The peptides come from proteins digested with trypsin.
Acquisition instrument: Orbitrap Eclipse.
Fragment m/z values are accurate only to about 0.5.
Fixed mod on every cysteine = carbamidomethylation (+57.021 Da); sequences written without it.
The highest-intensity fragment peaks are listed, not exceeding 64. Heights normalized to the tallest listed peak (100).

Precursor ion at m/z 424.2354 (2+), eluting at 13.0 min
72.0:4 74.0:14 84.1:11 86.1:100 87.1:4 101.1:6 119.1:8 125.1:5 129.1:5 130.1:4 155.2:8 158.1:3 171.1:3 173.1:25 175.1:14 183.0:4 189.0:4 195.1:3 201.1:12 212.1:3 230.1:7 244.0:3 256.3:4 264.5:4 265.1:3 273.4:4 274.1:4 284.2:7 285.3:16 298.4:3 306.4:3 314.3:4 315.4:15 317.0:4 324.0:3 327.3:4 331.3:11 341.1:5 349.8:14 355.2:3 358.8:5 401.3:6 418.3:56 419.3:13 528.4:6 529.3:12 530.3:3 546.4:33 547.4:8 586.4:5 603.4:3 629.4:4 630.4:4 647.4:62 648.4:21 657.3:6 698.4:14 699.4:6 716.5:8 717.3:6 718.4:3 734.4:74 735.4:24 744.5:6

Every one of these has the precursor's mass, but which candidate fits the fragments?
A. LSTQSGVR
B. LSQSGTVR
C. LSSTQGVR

Final answer: A, LSTQSGVR.

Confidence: 0.99
Interpreted peaks:
- 175.1: y(1)
- 331.3: y(3)
- 418.3: y(4)
- 546.4: y(5)
- 647.4: y(6)
- 734.4: y(7)
- 201.1: b(2)
- 256.3: y(2)-H2O
- 314.3: y(3)-NH3
- 401.3: y(4)-NH3
- 528.4: y(5)-H2O
- 529.3: y(5)-NH3
- 629.4: y(6)-H2O
- 315.4: y(6)-H2O++
- 716.5: y(7)-H2O
- 284.2: b(3)-H2O
- 173.1: a(2)
- 419.3: y(4) 13C
- 530.3: y(5)-NH3 13C
- 547.4: y(5) 13C
- 648.4: y(6) 13C
- 735.4: y(7) 13C